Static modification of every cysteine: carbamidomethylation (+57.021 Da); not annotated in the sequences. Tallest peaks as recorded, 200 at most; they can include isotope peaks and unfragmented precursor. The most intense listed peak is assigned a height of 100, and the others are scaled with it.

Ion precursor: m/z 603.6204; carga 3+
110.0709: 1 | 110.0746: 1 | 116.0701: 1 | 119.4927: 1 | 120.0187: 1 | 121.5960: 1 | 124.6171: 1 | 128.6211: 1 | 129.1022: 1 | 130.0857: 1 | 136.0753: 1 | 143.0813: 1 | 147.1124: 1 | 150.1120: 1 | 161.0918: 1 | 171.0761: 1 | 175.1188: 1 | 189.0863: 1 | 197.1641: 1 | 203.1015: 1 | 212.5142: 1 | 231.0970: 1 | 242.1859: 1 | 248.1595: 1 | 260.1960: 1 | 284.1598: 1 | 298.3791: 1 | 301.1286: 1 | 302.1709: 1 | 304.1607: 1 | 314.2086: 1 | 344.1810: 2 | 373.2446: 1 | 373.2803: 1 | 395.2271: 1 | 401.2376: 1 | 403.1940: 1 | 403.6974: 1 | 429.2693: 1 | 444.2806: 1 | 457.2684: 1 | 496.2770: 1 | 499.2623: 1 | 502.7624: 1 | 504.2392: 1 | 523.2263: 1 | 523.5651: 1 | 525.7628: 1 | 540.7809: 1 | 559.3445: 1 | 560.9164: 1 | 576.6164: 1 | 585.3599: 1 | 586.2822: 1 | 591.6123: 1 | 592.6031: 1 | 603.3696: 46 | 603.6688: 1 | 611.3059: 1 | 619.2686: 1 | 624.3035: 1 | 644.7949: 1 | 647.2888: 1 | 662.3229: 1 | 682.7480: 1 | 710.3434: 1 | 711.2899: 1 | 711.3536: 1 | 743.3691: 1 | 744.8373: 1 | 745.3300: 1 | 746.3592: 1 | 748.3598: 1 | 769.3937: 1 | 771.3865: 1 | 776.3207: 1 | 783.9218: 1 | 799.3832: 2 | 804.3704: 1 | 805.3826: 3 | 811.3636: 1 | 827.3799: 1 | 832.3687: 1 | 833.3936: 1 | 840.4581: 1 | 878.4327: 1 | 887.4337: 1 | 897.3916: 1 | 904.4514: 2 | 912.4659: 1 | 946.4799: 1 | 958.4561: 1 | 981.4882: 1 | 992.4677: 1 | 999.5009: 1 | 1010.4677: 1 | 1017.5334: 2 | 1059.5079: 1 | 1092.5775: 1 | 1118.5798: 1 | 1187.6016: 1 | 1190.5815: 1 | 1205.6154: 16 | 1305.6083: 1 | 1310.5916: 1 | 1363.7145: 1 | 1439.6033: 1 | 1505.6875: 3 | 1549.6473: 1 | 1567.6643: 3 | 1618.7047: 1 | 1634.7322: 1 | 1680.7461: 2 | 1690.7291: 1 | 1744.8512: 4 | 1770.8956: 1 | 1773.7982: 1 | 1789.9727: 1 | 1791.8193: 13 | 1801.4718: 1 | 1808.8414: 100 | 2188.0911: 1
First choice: KIQVLQQQADDAEER with a calcium ion in place of two protons (+37.947 Da); the site is not settled
How sure: tentative, 40%
What each peak is: 175.1188 y(1)+, 304.1607 y(2)+, 504.2392 y(4)+, 619.2686 y(5)+, 1439.6033 y(12)+, 1567.6643 y(13)+, 523.2263 y(13)+++, 1680.7461 y(14)+, 560.9164 y(14)+++, 242.1859 b(2)+, 121.5960 b(2)++, 1190.5815 b(10)+, 1305.6083 b(11)+, 1505.6875 b(13)+, 1634.7322 b(14)+, 301.1286 y(5)-H2O++, 1549.6473 y(13)-H2O+, 832.3687 y(14)-NH3++, 644.7949 b(11)-NH3++, 744.8373 b(13)-NH3++, 1808.8414 p+, 523.5651 y(13)+++ iso1

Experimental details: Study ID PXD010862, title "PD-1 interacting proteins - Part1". The sample was sourced from Mus musculus. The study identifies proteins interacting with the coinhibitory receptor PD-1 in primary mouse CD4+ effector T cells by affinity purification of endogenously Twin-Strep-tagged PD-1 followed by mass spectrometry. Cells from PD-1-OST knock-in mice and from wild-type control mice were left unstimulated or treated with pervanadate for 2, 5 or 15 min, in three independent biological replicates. Peptides were generated by digestion with trypsin. Spectra were acquired on Orbitrap Fusion Lumos. The peak lists were processed by MaxQuant, which moves fragments of known charge to their 1+ m/z.